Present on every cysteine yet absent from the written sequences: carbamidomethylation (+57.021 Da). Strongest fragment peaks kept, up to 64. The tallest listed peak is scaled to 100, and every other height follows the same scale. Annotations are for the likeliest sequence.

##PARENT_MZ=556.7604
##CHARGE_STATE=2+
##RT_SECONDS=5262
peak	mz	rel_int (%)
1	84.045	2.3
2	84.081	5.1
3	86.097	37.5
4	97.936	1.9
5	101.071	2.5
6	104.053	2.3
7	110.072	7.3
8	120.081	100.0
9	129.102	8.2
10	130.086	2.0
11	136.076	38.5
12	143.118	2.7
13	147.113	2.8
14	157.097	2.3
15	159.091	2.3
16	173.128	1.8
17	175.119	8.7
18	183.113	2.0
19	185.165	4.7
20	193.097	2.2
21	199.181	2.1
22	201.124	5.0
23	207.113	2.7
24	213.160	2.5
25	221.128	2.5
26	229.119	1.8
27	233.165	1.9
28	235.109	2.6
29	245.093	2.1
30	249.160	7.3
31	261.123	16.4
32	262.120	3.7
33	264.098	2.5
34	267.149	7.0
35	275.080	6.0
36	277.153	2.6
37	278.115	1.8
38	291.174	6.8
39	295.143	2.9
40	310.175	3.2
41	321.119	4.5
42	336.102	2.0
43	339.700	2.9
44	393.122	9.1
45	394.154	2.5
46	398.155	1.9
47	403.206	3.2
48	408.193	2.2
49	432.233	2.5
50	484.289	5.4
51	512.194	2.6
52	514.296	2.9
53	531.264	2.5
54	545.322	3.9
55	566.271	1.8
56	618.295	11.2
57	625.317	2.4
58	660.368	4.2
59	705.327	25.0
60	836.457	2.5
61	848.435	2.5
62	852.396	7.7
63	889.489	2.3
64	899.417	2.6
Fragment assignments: 175.119 [y1 +R]; 403.206 [y3 +NN]; 531.264 [y4 +Q]; 618.295 [y5 +S]; 705.327 [y6 +S]; 852.396 [y7 +F]; 261.123 [b2 +[+42.0106]-AF]; 408.193 [b3 +F]; 207.113 [internal-FS-28]; 235.109 [internal-FS]; 267.149 [internal-FF-28]; 295.143 [internal-FF]; 84.045 [immonium Q-17]; 101.071 [immonium Q]; 120.081 [immonium F]
Possible identities:
1. [+42.0106]-AFFSSQNNR (very strong, 99%)
Elemental formula: C48H69N15O16
Precursor error: +1.4 ppm
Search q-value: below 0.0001
Protein's organism: Nematostella vectensis

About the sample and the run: The material is from Nematostella vectensis. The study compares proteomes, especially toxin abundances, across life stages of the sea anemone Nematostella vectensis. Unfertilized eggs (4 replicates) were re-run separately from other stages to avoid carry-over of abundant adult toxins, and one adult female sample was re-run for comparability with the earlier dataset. Protease for the digest: trypsin. Tandem mass spectra were obtained on Q Exactive by means of HCD fragmentation.